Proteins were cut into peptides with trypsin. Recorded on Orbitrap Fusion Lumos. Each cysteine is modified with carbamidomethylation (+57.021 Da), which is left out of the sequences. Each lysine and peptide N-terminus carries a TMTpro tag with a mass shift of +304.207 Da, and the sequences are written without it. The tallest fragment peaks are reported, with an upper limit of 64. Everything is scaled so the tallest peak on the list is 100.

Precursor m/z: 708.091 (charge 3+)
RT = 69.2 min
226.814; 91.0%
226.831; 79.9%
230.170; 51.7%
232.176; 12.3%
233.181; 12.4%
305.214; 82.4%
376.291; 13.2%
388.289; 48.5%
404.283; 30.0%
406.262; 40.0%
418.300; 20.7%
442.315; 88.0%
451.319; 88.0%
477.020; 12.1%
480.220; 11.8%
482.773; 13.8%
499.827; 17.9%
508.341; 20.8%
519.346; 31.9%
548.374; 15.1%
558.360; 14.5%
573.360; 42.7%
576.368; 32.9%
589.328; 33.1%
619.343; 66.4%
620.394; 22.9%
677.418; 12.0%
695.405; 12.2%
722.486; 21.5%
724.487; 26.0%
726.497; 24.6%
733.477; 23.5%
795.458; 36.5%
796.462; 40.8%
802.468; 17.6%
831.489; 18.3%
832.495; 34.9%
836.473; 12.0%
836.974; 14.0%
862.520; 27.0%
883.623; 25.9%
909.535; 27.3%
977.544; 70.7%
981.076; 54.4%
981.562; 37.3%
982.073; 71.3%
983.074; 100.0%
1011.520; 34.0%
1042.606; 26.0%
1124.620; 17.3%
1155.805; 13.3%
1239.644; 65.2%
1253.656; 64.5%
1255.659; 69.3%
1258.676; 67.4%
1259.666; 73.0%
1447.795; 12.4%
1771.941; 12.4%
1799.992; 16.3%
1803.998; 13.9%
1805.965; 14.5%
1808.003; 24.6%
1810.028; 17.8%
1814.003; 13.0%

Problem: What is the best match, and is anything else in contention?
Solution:
1. TITLEDFN(deam)KK (99%)

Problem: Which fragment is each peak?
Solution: 305.214 [intact tag], 406.262 [b1], 442.315 [y2^2], 451.319 [y1], 499.827 [y3^2], 519.346 [b2], 573.360 [y4^2], 620.394 [b3], 695.405 [y6^2], 733.477 [b4], 802.468 [y8^2], 836.473 [b9^2], 836.974 [b9^2 M+1], 862.520 [b5], 883.623 [y2], 977.544 [b6], 1124.620 [b7], 1239.644 [b8]

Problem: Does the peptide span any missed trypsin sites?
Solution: Yes, 1: after K9.

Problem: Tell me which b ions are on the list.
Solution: b1, b2, b3, b4, b5, b6, b7, b8 and b9.

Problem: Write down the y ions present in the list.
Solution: y1, y2, y3, y4, y6 and y8.

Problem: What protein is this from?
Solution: peptidylprolyl isomerase (ppiD, Q6MRQ5), residues 31 to 40.